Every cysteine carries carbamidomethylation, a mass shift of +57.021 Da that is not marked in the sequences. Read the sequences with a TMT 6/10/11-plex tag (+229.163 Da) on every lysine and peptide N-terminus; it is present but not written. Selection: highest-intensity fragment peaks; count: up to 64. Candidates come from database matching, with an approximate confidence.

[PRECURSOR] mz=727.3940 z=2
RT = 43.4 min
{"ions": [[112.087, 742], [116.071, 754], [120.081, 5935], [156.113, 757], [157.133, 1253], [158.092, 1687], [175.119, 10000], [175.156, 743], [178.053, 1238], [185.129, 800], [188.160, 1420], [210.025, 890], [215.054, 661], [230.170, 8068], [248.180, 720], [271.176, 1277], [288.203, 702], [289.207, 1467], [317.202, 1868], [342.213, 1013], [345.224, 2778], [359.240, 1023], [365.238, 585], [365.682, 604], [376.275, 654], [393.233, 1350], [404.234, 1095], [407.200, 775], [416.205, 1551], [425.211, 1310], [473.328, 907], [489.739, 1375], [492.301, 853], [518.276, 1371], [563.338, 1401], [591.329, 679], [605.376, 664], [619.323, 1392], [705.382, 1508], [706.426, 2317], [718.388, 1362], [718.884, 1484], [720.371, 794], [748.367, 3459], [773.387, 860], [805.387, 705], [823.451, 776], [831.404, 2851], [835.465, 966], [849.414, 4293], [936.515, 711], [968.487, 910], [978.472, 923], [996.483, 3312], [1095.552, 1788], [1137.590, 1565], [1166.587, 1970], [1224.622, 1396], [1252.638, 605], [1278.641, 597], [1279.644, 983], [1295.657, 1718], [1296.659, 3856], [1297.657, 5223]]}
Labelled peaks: 112.087 [immonium R-NH3]; 120.081 [immonium F]; 157.133 [AI-CO internal]; 158.092 [y1-NH3]; 175.119 [y1]; 185.129 [AI internal]; 230.170 [intact tag]; 271.176 [y2-NH3]; 288.203 [y2]; 289.207 [a1]; 317.202 [b1]; 342.213 [y3-NH3]; 359.240 [y3]; 404.234 [b2]; 518.276 [b3]; 591.329 [a4]; 605.376 [y5]; 619.323 [b4]; 706.426 [y6]; 718.388 [parent-H2O^2+]; 718.884 [parent-NH3^2+]; 720.371 [a5]; 748.367 [b5]; 831.404 [b6-H2O]; 835.465 [y7]; 849.414 [b6]; 936.515 [y8]; 968.487 [a7]; 978.472 [b7-H2O]; 996.483 [b7]; 1095.552 [b8]; 1137.590 [y10]; 1166.587 [b9]
Candidate peptides:
1. SSNTETFVAIR (0.99)
Modified residues: only the fixed ones | Chemical formula: C60[13C]4H105N16[15N]O21 | Calculated mass: 1452.7775 Da | Error: -2.8 ppm | Cleavages seen: 10 of 10 | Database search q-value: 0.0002 | Observed mass: 1452.773 Da

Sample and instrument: Peptides were generated by digestion with trypsin.